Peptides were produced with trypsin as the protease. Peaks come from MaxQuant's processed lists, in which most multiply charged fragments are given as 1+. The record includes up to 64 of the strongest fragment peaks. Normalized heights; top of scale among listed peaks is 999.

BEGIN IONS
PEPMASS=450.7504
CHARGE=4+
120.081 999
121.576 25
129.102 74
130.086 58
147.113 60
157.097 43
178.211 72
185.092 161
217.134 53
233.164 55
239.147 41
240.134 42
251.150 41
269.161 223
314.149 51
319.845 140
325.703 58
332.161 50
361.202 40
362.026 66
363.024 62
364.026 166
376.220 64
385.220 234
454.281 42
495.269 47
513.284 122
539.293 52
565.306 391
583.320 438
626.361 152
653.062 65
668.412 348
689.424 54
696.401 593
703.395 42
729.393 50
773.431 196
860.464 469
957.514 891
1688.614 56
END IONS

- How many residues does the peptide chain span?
  15 residues in total.

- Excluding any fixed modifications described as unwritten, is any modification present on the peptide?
  Negative.

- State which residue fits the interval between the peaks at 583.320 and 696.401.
  Gap 113.081: leucine or isoleucine (L/I), residue mass 113.084.

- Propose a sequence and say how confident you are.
  IRDPTLFPSFIHTQK
Confidence in the match: 99%
Runners-up: nothing close

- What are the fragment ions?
  147.113 (y1), 376.220 (y3), 513.284 (y4), 626.361 (y5), 773.431 (y6), 860.464 (y7), 957.514 (y8), 319.845 (y8+++), 385.220 (b3), 583.320 (b5), 696.401 (b6), 129.102 (y1-H2O), 130.086 (y1-NH3), 495.269 (y4-H2O), 565.306 (b5-H2O), 668.412 (a6), 157.097 (internal PS-CO), 185.092 (internal PS), 251.150 (internal IH), 314.149 (internal FPS-H2O), 332.161 (internal FPS), 120.081 (imm F)

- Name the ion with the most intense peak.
  Peak m/z 120.081 -> imm F: the immonium ion of phenylalanine.